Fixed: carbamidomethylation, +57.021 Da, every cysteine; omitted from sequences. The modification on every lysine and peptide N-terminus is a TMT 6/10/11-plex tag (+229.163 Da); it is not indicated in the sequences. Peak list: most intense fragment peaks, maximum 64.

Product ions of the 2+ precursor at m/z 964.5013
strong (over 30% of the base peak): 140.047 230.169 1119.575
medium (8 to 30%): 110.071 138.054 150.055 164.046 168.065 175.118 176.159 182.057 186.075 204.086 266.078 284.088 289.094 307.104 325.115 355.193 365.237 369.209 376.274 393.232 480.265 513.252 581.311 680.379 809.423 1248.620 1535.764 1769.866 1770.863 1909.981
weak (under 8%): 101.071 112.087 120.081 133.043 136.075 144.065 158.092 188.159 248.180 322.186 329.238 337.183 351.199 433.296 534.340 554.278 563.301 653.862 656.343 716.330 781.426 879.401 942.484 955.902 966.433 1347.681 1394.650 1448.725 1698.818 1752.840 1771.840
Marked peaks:
whole tag: 230.169
y10: 1119.575
b5: 809.423
y1: 175.118
b1: 393.232
b3: 581.311
y14: 1535.764
b4: 680.379
a1: 365.237
b2: 480.265
y11: 1248.620
Y immonium: 136.075
y4: 534.340
F immonium: 120.081
y1-NH3: 158.092
y12: 1347.681
b11: 1394.650
a5: 781.426
y13: 1448.725
R-NH3 immonium: 112.087
y2: 322.186
b3-H2O: 563.301
Candidate: YSTVEPSTNGEVIFR (high)
Theoretical neutral mass: 1926.9890 Da
Error: -0.5 ppm
Matched intensity: 36%
Cleavages seen: 8 of 14
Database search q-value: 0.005
Order not shown by the fragments: P6-E11, V12-I13

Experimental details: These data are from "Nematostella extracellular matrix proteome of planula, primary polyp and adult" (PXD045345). The sample was taken from Nematostella vectensis. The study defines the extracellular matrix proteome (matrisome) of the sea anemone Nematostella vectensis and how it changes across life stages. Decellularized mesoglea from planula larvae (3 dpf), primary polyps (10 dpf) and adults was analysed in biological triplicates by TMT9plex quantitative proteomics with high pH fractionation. Enzyme: trypsin. The experiment used Q Exactive as its mass spectrometer.